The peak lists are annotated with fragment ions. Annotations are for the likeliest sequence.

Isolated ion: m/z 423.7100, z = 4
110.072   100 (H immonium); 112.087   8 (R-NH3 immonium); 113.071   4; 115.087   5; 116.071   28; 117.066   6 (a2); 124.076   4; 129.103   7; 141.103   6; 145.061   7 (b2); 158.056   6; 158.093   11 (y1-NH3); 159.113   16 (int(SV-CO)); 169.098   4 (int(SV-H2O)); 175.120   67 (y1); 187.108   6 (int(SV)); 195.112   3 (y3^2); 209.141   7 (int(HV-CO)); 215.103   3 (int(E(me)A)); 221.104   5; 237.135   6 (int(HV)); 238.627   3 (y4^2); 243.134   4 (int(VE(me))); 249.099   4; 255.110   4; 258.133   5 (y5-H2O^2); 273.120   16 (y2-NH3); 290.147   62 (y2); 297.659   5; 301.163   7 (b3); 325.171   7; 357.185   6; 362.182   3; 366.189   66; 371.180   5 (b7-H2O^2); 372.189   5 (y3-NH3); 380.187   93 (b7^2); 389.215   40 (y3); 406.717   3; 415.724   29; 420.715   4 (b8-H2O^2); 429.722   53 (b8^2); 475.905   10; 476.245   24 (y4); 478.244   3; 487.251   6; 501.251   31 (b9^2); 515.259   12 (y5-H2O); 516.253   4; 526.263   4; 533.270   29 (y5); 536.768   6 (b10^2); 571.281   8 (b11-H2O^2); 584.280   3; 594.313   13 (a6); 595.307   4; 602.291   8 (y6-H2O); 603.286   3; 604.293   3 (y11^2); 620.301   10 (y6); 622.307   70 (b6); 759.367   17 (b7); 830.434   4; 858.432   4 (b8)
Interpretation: GSRPSHHVE(me)ASGSVDR
Estimated confidence: fairly high, 90%
Alternatives: none
PTMs: methylation on E9; Molecular formula: C68H110N26O25; Monoisotopic mass: 1690.8135 Da; Explained intensity: 77%; Bond coverage: 13 of 15; Source protein: 40S ribosomal protein S19 (NCU07826, Q7SBD8); Organism: Neurospora crassa; Measured neutral mass: 1690.811 Da

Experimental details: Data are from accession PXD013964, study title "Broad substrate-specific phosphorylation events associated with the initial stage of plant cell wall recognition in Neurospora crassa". Sample species: Neurospora crassa. Experimental condition: strain: FGSC 2489; genotype: wild type; medium: Vogel's salts, pre-grown on 2% sucrose; treatment: cellobiose; dose: 0.5%; time: 2 minute. The peptides come from proteins digested with trypsin. The peptides were measured on Q Exactive.